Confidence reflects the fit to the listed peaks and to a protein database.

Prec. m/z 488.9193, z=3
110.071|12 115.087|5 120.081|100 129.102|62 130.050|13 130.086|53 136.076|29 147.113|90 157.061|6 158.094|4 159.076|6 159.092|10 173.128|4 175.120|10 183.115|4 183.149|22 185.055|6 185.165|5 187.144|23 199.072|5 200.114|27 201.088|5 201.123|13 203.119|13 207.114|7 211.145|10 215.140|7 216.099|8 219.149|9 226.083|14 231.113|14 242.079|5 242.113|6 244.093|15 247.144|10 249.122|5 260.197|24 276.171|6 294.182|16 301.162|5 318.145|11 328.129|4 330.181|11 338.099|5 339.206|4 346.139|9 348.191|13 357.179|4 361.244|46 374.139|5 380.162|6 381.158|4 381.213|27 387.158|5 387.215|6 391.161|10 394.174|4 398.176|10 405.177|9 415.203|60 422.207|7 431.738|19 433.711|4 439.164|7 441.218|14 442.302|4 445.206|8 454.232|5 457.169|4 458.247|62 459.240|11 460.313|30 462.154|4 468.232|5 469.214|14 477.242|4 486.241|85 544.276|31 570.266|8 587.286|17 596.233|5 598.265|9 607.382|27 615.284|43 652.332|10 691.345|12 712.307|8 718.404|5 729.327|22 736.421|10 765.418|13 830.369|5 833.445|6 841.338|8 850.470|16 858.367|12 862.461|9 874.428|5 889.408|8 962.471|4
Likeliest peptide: [Carbamyl]-RTNAENEFVTIK [strong]
Elemental formula: C62H101N19O22 | Error: -0.5 ppm | Intensity explained: 65% | Source protein: Keratin, type II cytoskeletal 1 (KRT1, P04264) | Location: 277-288 | Stretches of unproven order: none
Assignments: 147.113 is y(1), 260.197 is y(2), 361.244 is y(3), 460.313 is y(4), 607.382 is y(5), 736.421 is y(6), 850.470 is y(7), 200.114 is b(1), 301.162 is b(2), 415.203 is b(3), 486.241 is b(4), 615.284 is b(5), 729.327 is b(6), 858.367 is b(7), 129.102 is y(1)-H2O, 130.086 is y(1)-NH3, 442.302 is y(4)-H2O, 833.445 is y(7)-NH3, 398.176 is b(3)-NH3, 468.232 is b(4)-H2O, 469.214 is b(4)-NH3, 712.307 is b(6)-NH3, 841.338 is b(7)-NH3, 458.247 is a(4), 587.286 is a(5), 830.369 is a(7), 173.128 is int(VT-CO), 187.144 is int(TI-CO), 201.088 is int(AE), 201.123 is int(VT), 215.140 is int(TI), 216.099 is int(TN), 219.149 is int(FV-CO), 226.083 is int(EN-H2O), 244.093 is int(EN), 247.144 is int(FV), 330.181 is int(FVT-H2O), 348.191 is int(FVT), 391.161 is int(NEF), 120.081 is imm F

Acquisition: The origin of the sample is Homo sapiens. The digesting enzyme was trypsin. Peptide fragmentation: HCD.